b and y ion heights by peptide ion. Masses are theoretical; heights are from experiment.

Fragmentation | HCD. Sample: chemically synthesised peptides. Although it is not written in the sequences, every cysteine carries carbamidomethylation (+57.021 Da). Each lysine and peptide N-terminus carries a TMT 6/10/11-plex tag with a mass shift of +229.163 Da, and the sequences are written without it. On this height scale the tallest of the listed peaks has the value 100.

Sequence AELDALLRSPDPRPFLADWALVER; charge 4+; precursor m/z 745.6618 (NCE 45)
175.119 67 [y1]
301.207 18 [b1]
304.162 7 [y2]
403.230 7 [y3]
430.250 31 [b2]
516.314 8 [y4]
543.334 14 [b3]
556.337 24 [b8²⁺]
587.351 11 [y5]
599.853 7 [b9²⁺]
648.380 3 [b10²⁺]
658.361 96 [b4]
705.893 100 [b11²⁺]
729.398 64 [b5]
736.406 4 [b18³⁺]
736.904 3 [y12²⁺]
754.420 16 [b12²⁺]
773.430 84 [y6]
785.430 77 [y13²⁺]
798.432 26 [b19³⁺]
842.482 41 [b6]
888.457 13 [y7]
955.566 14 [b7]
959.495 20 [y8]
1072.579 16 [y9]
1219.647 10 [y10]
1316.700 62 [y11]
1410.779 2 [b11]

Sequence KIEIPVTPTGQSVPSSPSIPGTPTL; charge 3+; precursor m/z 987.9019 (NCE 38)
132.102 2 [y1]
233.150 23 [y2]
294.218 1 [b1²⁺]
330.202 100 [y3]
350.760 2 [b2²⁺]
415.281 15 [b3²⁺]
431.250 8 [y4]
471.823 21 [b4²⁺]
488.271 1 [y5]
520.349 11 [b5²⁺]
569.884 26 [b6²⁺]
585.324 74 [y6]
587.428 18 [b1]
620.407 50 [b7²⁺]
668.934 1 [b8²⁺]
698.408 3 [y7]
700.512 9 [b2]
719.458 9 [b9²⁺]
747.968 7 [b10²⁺]
811.998 16 [b11²⁺]
829.555 46 [b3]
855.514 15 [b12²⁺]
905.048 3 [b13²⁺]
942.639 64 [b4]
1039.692 3 [b5]
1138.760 20 [b6]
1239.808 33 [b7]
1437.908 1 [b9]
1494.930 2 [b10]
1622.988 1 [b11]
1710.020 2 [b12]
1809.089 2 [b13]

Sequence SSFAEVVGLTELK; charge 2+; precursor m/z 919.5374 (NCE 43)
317.202 29 [b1]
376.276 47 [y1]
404.234 38 [b2]
489.360 32 [y2]
551.303 34 [b3]
618.402 13 [y3]
622.340 35 [b4]
719.450 16 [y4]
751.382 100 [b5]
850.451 42 [b6]
889.556 17 [y6]
949.519 17 [b7]
988.624 10 [y7]
1006.541 21 [b8]
1087.692 4 [y8]
1119.625 6 [b9]
1220.672 2 [b10]
1287.772 1 [y10]
1349.715 2 [b11]